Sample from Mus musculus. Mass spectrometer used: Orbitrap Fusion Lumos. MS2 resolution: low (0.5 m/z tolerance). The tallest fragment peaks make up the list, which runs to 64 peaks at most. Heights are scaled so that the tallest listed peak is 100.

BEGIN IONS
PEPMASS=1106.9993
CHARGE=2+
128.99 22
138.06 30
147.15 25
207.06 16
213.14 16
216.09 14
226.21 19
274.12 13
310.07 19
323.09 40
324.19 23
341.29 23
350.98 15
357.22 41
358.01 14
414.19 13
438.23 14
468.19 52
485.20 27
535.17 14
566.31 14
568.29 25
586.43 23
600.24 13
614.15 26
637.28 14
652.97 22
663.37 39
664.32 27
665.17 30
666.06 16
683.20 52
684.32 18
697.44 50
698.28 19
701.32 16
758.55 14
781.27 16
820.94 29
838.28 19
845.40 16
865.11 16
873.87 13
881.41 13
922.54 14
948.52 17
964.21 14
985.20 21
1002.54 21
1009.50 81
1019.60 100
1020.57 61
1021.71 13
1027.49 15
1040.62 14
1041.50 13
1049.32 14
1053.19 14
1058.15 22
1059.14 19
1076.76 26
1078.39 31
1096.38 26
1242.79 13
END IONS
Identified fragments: 147.15 (y1), 357.22 (y3), 600.24 (y5), 614.15 (b5), 683.20 (b6-H2O), 684.32 (b6-H2O isotope), 697.44 (y6), 698.28 (y6 isotope), 701.32 (b6), 922.54 (y8), 985.20 (b18-H3PO4++), 1002.54 (y9-NH3), 1019.60 (y9), 1020.57 (y9 isotope), 1058.15 (p-H3PO4++), 1096.38 (b10-H3PO4)
Sequence: EEDCHSPTS(ph)KPPKPDQPLK
Confidence in the match: low, 45%
Also possible: EEDCHSPT(ph)SKPPKPDQPLK (very low, 35%); EEDCHS(ph)PTSKPPKPDQPLK (very low, 20%)
The doubt is over which residue is modified.
Protein's organism: Mus musculus
Precursor neutral mass: 2211.984 Da